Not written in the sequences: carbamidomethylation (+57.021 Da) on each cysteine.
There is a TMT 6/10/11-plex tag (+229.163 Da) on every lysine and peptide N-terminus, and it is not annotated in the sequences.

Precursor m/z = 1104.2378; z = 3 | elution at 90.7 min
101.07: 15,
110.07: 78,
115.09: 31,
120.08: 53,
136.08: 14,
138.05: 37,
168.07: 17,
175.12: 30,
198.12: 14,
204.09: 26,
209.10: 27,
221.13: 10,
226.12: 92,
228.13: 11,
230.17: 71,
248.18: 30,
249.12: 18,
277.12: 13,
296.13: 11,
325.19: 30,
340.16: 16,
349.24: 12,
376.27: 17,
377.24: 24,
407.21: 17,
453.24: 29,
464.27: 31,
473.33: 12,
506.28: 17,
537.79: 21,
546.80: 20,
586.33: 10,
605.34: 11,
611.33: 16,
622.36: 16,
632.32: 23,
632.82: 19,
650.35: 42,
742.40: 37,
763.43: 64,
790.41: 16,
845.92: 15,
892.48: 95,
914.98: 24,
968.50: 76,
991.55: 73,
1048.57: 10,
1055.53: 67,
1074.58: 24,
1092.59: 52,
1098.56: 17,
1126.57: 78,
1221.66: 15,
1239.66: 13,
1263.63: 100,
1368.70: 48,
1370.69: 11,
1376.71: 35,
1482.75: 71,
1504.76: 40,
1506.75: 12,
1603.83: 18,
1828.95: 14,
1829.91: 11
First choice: FSWIEVTFENPQVQIHASPEHVVMTR, very high
Modifications: only the fixed ones; From protein: Inter-alpha-trypsin inhibitor heavy chain H4 (ITIH4, Q3T052); Organism: Bos taurus
Ions assigned: 101.07: Imm-Q; 110.07: Imm-H; 120.08: Imm-F; 175.12: y1; 198.12: PQ-CO internal; 209.10: HA internal; 221.13: TF-CO internal; 226.12: PQ internal; 228.13: QV internal; 230.17: whole tag; 249.12: TF internal; 277.12: FE internal; 296.13: HAS internal; 325.19: PQV internal; 340.16: NPQ internal; 349.24: a1; 377.24: b1; 407.21: y3; 453.24: PQVQ internal; 464.27: b2; 506.28: y4; 605.34: y5; 622.36: a3; 650.35: b3; 742.40: y6; 763.43: b4; 892.48: b5; 914.98: y16++; 968.50: y8; 991.55: b6; 1055.53: y9; 1074.58: b7-H2O; 1092.59: b7; 1098.56: precursor-NH3+++; 1126.57: y10; 1221.66: b8-H2O; 1239.66: b8; 1263.63: y11; 1368.70: b9; 1376.71: y12; 1482.75: b10; 1504.76: y13; 1603.83: y14; 1828.95: y16

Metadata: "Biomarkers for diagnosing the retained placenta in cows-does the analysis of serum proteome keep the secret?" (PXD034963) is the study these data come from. The sample was obtained from Bos taurus. The study asked whether the serum proteome of dairy cows reveals biomarkers of retained placenta. Serum collected 12-24 h after calving from 9 cows with retained placenta and 6 with physiologic puerperium was compared by TMT-labelled LC-MS/MS, with each run holding five samples plus a pooled internal standard. Conditions of this sample: material: serum; time: 12-24 h after calving; mixed groups: retained placenta and physiologic puerperium samples plus pooled internal standard. Protein cleavage by trypsin. Tandem mass spectra were obtained on Q Exactive.